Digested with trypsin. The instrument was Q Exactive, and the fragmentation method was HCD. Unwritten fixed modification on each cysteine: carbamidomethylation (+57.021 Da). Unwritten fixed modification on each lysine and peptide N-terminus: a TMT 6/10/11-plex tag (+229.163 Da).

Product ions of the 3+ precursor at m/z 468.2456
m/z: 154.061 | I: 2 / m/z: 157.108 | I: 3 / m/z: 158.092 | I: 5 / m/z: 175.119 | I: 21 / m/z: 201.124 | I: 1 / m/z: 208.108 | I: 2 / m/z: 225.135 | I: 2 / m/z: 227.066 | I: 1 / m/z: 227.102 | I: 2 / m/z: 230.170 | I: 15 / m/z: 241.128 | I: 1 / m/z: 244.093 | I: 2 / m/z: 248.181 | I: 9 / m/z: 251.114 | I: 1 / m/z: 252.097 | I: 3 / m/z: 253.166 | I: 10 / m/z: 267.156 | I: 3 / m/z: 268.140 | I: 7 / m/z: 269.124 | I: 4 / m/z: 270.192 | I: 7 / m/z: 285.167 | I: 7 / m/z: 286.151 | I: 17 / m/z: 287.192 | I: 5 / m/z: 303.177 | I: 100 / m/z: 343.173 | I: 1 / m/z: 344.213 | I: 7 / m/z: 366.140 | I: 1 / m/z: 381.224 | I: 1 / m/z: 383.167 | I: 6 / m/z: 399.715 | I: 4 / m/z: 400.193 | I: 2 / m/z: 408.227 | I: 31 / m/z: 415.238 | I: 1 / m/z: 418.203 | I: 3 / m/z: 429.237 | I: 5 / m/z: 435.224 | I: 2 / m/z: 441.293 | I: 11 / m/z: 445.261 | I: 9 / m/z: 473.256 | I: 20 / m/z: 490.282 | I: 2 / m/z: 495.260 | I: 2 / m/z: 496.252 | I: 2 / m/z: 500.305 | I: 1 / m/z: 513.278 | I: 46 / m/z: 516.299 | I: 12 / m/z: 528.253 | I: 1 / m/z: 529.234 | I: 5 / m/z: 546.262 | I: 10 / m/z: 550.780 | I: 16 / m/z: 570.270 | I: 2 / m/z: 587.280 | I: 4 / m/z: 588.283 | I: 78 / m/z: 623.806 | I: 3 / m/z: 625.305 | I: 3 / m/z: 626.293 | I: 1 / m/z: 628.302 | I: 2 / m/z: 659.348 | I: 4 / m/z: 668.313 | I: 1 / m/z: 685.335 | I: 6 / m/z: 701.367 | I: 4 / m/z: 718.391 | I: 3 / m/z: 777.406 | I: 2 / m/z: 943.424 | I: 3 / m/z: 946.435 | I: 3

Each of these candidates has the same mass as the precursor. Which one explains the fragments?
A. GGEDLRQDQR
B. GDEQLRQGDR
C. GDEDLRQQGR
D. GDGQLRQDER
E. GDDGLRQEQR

The answer is GGEDLRQDQR, option A.

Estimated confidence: 99%
Assigned peaks:
y_1-H2O: 157.108
y_1-NH3: 158.092
y_1: 175.119
whole tag: 230.170
int. QD: 244.093
int. LR: 270.192
y_2-H2O: 285.167
y_2-NH3: 286.151
b_1: 287.192
y_2: 303.177
y_5-NH3++: 343.173
b_2: 344.213
y_6-NH3++: 399.715
y_3-H2O: 400.193
y_6++: 408.227
y_3: 418.203
b_6++: 429.237
a_3: 445.261
b_3: 473.256
int. DLRQ: 513.278
y_4-H2O: 528.253
y_4-NH3: 529.234
y_4: 546.262
b_8++: 550.780
b_4-H2O: 570.270
b_4: 588.283
y_5-NH3: 685.335
b_5: 701.367